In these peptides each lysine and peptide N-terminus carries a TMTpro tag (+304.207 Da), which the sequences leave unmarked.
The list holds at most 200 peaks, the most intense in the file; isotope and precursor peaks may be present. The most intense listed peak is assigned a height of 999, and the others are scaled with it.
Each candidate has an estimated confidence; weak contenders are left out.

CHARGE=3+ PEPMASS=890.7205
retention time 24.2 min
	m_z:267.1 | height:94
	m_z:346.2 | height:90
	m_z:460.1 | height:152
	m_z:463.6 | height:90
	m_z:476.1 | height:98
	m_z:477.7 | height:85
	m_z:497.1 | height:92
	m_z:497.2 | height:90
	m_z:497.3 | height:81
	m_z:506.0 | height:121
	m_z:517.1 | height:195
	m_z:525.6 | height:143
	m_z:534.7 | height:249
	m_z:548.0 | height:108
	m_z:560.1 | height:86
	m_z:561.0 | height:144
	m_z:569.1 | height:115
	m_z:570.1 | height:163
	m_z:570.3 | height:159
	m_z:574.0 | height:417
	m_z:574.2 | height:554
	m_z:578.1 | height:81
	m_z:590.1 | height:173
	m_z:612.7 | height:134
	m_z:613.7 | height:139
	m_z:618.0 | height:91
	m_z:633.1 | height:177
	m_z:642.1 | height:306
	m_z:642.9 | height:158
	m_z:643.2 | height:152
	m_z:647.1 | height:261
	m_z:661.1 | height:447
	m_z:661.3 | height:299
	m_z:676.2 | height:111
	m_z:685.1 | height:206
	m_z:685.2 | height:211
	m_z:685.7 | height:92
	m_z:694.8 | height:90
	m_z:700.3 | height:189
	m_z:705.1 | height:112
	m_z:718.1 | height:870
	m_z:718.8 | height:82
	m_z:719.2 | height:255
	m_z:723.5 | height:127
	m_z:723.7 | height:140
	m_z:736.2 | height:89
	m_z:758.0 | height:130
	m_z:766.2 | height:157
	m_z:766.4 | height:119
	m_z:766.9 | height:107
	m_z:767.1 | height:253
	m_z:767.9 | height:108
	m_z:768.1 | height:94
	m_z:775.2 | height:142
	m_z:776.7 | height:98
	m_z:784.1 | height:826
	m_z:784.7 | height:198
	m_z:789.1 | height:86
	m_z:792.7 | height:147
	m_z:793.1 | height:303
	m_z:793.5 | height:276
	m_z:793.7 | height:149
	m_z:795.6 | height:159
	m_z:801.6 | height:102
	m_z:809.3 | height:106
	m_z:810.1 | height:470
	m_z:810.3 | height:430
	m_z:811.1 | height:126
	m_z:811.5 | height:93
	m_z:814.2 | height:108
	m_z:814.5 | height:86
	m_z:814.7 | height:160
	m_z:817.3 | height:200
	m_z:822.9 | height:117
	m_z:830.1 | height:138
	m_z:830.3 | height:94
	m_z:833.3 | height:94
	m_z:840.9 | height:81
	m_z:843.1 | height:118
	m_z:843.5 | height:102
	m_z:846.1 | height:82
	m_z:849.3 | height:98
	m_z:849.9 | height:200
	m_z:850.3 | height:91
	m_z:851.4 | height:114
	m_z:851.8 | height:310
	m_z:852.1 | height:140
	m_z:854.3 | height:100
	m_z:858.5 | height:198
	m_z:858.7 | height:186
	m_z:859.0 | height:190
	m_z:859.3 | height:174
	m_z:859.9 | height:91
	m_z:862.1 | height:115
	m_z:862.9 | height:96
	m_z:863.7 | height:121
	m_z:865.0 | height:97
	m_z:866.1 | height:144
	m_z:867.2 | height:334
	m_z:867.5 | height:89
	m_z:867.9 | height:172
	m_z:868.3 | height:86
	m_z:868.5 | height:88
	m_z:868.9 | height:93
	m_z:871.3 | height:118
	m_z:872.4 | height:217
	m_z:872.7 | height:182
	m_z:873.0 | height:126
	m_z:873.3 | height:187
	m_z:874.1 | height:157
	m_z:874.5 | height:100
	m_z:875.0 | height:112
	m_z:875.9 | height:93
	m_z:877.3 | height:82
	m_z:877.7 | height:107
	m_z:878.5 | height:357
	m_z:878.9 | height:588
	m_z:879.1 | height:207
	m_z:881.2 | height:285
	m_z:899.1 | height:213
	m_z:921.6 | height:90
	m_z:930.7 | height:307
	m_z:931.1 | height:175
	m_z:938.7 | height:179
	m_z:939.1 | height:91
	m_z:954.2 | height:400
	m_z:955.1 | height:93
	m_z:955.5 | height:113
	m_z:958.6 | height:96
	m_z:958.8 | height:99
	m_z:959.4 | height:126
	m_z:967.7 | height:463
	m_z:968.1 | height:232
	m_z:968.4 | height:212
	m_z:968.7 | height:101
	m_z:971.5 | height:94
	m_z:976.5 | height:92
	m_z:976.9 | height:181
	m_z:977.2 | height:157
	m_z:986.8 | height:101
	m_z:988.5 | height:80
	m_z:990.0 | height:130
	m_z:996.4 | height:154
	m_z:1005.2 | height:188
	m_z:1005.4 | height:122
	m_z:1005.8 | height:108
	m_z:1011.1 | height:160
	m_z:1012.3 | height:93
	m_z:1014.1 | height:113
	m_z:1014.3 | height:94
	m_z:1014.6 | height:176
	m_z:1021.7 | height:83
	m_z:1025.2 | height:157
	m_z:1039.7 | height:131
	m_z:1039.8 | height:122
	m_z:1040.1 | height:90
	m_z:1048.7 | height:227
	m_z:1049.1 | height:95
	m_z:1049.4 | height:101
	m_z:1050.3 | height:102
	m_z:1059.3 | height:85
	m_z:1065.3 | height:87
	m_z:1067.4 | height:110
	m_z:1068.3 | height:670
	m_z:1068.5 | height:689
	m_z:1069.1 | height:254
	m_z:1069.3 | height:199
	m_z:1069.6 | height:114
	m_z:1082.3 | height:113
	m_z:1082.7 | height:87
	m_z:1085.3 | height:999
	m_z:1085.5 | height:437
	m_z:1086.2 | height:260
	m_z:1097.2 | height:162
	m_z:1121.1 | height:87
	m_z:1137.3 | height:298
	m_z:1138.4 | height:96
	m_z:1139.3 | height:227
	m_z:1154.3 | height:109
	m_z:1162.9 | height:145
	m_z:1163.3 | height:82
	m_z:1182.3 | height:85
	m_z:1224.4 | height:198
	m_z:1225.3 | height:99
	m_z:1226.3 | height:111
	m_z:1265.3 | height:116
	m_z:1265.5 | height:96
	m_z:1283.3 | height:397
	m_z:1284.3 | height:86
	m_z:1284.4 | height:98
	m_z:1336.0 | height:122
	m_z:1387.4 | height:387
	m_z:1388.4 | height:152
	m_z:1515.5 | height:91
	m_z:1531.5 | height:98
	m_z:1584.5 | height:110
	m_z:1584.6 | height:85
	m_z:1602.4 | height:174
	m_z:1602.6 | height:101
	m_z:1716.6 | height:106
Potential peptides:
* GGGGGGYGSGGS[-18.0106]SYGSGGGSYGSGGGGGGGR: about even
* GGGGGGYGSGGSS[-18.0106]YGSGGGSYGSGGGGGGGR: less likely
* GGGGGGYGS[-18.0106]GGSSYGSGGGSYGSGGGGGGGR: less likely
Positional isomers that this scan does not fully resolve.
Source protein: Keratin, type II cytoskeletal 1 (KRT1, P04264)
Taxon: Homo sapiens
Marked peaks, assuming the first: 476.1 b3; 517.1 y7; 570.1 y15++; 574.2 y8; 590.1 b5; 613.7 y16++; 642.1 y17++; 647.1 b6; 661.1 y9; 718.1 y10; 723.7 y18++; 766.2 b16++; 767.1 y19++; 801.6 y20++; 810.1 b7; 830.3 y21++; 851.8 b19++; 858.7 y22++; 867.2 b8; 881.2 y11; 930.7 y24++; 954.2 b9; 955.1 b9 M+1; 967.7 b21-H2O++; 968.1 y12; 976.9 b21++; 1005.2 b22++; 1025.2 y13; 1048.7 b23++; 1065.3 y14-NH3; 1068.3 b11; 1082.3 y14; 1137.3 b12; 1138.4 b12 M+1; 1139.3 y15; 1162.9 b27++; 1224.4 b13; 1225.3 b13 M+1; 1226.3 y16; 1283.3 y17; 1284.3 y17 M+1; 1387.4 b14; 1388.4 b14 M+1; 1531.5 b16; 1602.4 y20

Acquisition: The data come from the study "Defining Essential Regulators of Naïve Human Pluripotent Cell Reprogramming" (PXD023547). The specimen is from Homo sapiens. Conditions of this sample: material: pluripotent stem cell chromatin; extract: anti-PCGF3+5 chromatin immunoprecipitation (RIME). Protease used: trypsin. Which instrument and fragmentation? Orbitrap Fusion Lumos and CID. MS2 resolution: low (0.5 m/z tolerance).